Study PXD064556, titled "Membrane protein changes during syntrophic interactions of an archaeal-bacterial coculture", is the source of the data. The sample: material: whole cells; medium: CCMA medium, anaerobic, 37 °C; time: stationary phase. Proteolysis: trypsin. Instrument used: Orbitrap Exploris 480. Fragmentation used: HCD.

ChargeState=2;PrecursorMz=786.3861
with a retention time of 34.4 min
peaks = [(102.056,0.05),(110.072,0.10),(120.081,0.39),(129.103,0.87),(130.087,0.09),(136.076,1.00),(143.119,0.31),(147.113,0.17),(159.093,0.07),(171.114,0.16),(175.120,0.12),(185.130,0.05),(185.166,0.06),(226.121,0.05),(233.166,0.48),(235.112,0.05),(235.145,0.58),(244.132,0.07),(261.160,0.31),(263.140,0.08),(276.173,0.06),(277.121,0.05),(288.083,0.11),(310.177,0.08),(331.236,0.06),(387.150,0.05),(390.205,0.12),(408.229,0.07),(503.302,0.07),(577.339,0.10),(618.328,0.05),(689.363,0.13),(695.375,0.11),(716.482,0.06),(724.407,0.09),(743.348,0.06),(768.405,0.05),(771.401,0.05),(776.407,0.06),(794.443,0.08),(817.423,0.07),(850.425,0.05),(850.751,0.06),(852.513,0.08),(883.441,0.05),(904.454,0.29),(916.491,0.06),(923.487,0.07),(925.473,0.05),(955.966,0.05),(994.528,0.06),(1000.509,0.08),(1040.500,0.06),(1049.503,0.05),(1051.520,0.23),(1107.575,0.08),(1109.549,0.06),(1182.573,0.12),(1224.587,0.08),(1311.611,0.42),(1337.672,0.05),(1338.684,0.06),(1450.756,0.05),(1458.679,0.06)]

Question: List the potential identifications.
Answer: IFSDDAEVSSLFKN
Posterior probability: 0.99

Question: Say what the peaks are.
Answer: 233.166 -> a2, 1311.611 -> b12, 120.081 -> immonium F, 261.160 -> b2, 695.375 -> y6, 794.443 -> y7, 1224.587 -> y11, 244.132 -> y2-NH3, 923.487 -> y8, 408.229 -> y3, 503.302 -> y4-H2O, 1109.549 -> y10, 1458.679 -> y13, 994.528 -> y9, 102.056 -> immonium E
Probably mixed in: LFEMFSQADASVAR (2+, m/z 786.38): 175.120 -> y1, 390.205 -> b3, 689.363 -> y7, 817.423 -> y8, 904.454 -> y9, 1051.520 -> y10